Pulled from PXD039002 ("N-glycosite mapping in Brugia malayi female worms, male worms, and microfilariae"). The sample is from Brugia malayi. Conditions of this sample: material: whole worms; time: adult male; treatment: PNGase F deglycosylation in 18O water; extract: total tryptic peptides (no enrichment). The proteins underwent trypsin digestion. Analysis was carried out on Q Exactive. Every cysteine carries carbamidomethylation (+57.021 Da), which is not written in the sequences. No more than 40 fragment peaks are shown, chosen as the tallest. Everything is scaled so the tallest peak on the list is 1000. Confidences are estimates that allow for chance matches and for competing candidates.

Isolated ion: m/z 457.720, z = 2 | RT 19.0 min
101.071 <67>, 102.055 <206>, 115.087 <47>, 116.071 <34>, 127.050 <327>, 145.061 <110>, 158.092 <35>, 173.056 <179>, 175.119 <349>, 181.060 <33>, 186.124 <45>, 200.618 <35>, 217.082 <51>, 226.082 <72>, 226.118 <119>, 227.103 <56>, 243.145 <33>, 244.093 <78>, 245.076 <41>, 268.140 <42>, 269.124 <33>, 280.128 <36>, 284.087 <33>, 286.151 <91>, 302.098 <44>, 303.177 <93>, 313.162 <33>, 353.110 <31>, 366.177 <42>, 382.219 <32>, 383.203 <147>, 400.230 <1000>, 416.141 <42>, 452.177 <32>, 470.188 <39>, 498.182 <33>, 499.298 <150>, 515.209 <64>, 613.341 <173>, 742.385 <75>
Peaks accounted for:
ion	m/z
y1+	175.119
y2+	303.177
y3+	400.230
y4+	499.298
y5+	613.341
y6+	742.385
b2+	173.056
b3+	302.098
b4+	416.141
b5+	515.209
y1-NH3+	158.092
y2-NH3+	286.151
y3-H2O+	382.219
y3-NH3+	383.203
b3-H2O+	284.087
b5-NH3+	498.182
a2+	145.061
int DE-CO	217.082
int EN-H2O	226.082
int PQ	226.118
int EN	244.093
int DE	245.076
imm Q	101.071
imm E	102.055
Suggested sequence: GDENVPQR - high, 99%
Chemical formula: C36H59N13O15
Calculated mass: 913.4254 Da
Source protein: Moesin/ezrin/radixin homolog 1 (Bma-erm-1, A0A0K0J3J0)
Protein positions: 486-493
Species: Brugia malayi
Precursor neutral mass: 913.425 Da